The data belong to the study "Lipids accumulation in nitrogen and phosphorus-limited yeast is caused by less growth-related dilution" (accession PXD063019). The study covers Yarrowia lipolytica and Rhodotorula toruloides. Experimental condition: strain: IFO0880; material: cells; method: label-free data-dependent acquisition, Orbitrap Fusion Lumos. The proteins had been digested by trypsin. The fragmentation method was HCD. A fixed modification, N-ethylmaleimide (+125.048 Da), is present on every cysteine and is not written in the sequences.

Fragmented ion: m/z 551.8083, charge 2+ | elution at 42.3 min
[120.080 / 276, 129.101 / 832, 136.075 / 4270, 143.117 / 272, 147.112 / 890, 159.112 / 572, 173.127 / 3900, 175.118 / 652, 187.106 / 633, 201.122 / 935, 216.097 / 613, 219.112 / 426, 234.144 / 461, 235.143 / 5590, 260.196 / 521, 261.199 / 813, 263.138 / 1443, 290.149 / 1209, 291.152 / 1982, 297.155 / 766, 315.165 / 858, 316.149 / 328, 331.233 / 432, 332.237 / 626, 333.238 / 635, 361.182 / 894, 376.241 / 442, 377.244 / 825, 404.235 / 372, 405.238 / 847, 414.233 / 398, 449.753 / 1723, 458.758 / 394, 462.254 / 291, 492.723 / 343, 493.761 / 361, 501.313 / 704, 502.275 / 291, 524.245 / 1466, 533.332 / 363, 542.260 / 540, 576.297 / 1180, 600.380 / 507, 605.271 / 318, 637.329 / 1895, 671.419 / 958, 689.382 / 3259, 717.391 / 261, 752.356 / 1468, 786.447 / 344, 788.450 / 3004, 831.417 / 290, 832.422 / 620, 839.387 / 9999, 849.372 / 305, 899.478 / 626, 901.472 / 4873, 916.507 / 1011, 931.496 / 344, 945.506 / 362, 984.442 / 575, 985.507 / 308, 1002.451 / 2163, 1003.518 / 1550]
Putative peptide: VSQVLNDLSK (confidence 0.99)
PTMs: none
Formula: C47H83N13O17
Calculated mass: 1101.6030 Da
Precursor error: -0.9 ppm
Bond coverage: 8 of 9
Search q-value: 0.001
Neutral mass: 1101.602 Da
Peak assignments: y6 = 689.382, y7 = 788.450, y8-18^2 = 449.753, y5 = 576.297, y8 = 916.507, y1 = 147.112, b3 = 315.165, y1-18 = 129.101, b3-18 = 297.155, b2 = 187.106, y8-17 = 899.478, a2 = 159.112, y2 = 234.144, b4 = 414.233, y8^2 = 458.758, y9-17^2 = 493.761, int. DLS = 316.149, y9^2 = 502.275, y4 = 462.254